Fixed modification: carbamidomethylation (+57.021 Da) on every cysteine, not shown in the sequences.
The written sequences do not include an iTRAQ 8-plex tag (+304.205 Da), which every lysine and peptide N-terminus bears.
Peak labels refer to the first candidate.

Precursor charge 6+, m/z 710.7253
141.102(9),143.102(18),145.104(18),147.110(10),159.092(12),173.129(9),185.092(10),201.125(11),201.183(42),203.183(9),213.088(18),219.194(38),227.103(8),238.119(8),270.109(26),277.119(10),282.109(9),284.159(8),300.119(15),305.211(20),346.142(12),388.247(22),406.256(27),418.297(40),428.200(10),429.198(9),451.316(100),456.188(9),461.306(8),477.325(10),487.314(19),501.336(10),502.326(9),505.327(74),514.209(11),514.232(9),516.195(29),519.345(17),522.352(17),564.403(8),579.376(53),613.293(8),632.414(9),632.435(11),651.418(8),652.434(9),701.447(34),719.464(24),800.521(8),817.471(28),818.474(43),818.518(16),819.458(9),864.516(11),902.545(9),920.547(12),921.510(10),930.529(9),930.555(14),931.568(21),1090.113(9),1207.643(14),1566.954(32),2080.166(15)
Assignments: y1 +K at 451.316, y2 +A at 522.352, y3 +G at 579.376, y9 at 1207.643, b1 +I at 418.297, b2 +T at 519.345, b3 +L at 632.435, b4 +S at 719.464, b5 +V at 818.518, b9 at 1566.954, b14 at 2080.166, b15 2+ +V at 1090.113, y2-NH3 at 505.327, b2-H2O at 501.336, b4-H2O at 701.447, b5-H2O at 800.521, int(PS) at 185.092, int(PE) at 227.103, int(FE) at 277.119, int(PSD-H2O) at 282.109, int(PSD) at 300.119, int(PETGE) at 514.209, int(PSDTD) at 516.195, whole tag at 305.211
ID: ITLSVTQSKPETGEVIGVFESIQPSDTDLGAK, probability 90%
Modified residues: only the fixed ones; Elemental formula: C167[13C]21H312N45[15N]3O62; Precursor mass error: -6.4 ppm; Bond coverage: 12 of 31; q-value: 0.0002; Order not shown by the fragments: T6-K9, P10-E14, I16-Q23, P24-L29

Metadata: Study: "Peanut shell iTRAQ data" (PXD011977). Source species: Arachis hypogaea. iTRAQ-labelled peptides pooled, fractionated by high-pH (pH 9.8) reversed-phase HPLC on a Prominence system, fractions analysed on a TripleTOF 5600. Conditions of this sample: run type: fraction series; material: shell; extract: high-pH reversed-phase peptide fraction; itraq channels: mixed treatment conditions. Proteins were cut into peptides with trypsin. The spectra were recorded on TripleTOF 5600.